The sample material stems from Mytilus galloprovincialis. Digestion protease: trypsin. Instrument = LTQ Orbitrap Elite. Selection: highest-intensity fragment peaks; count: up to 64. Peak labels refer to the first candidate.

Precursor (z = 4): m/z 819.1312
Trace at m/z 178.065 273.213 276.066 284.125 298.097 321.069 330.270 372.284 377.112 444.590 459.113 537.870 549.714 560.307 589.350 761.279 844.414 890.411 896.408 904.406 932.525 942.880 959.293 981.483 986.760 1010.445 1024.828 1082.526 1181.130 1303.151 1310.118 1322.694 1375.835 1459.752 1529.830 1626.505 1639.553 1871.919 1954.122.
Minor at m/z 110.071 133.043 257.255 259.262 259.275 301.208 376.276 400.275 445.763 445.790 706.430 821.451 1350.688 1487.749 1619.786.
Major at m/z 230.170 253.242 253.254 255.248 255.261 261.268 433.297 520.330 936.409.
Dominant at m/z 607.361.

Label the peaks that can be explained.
{"110.07": "immonium H", "133.04": "immonium C(cam)", "230.17": "whole tag", "273.21": "a(1)+", "276.07": "C(+57.02)D internal", "284.13": "PEG internal", "298.10": "HC(+57.02) internal", "301.21": "b(1)+", "321.07": "C(+57.02)C(+57.02) internal", "372.28": "a(2)+", "376.28": "y(1)+", "377.11": "C(+57.02)TD internal", "400.28": "b(2)+", "433.30": "y(2)+", "520.33": "y(3)+", "560.31": "b(3)+", "589.35": "y(4)-H2O+", "607.36": "y(4)+", "706.43": "y(5)+", "821.45": "y(6)+", "904.41": "b(11)++", "936.41": "b(6)+", "981.48": "y(7)+", "1082.53": "y(8)+", "1322.69": "a(8)+", "1350.69": "b(8)+", "1459.75": "a(9)+", "1487.75": "b(9)+"}

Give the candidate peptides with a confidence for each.
(+229.16)-AVC(+57.02)C(+57.02)TDGK(+229.16)HC(+57.02)C(+57.02)PEGTTC(+57.02)DVSSGK(+229.16)
Confidence: almost certain
Alternatives: none in contention

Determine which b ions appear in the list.
b1, b2, b3, b6, b8, b9 and b11.

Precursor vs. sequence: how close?
Theoretical m/z 819.1313; mass error -0.1 ppm.